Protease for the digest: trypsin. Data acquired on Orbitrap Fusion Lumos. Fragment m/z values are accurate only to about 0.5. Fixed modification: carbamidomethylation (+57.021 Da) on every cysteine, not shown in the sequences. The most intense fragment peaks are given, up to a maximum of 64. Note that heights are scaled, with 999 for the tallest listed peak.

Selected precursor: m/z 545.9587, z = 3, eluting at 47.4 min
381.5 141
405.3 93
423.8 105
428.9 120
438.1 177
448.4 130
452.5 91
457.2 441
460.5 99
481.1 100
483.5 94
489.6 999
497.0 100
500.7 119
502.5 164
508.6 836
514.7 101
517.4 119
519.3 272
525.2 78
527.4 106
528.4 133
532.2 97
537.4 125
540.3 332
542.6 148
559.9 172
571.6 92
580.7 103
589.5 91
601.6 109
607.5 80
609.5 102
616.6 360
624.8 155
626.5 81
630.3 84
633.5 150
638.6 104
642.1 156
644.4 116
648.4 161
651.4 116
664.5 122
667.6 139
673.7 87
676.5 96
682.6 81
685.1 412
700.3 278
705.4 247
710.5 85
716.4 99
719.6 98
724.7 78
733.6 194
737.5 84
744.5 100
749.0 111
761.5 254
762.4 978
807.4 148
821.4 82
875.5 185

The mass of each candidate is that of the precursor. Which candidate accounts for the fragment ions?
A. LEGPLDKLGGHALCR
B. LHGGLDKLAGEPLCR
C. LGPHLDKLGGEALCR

The answer is C.

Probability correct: 99%
Ions assigned: 405.3: b4+, 457.2: y12+++, 489.6: y13+++, 502.5: y9++, 508.6: y14+++, 519.3: y4+, 540.3: prec-H2O+++, 607.5: y11-H2O++, 616.6: y11++, 633.5: b6+, 648.4: y5+, 651.4: b13++, 685.1: y12++, 705.4: y6+, 724.7: y13-H2O++, 733.6: y13++, 761.5: b7+, 762.4: y7+, 875.5: y8+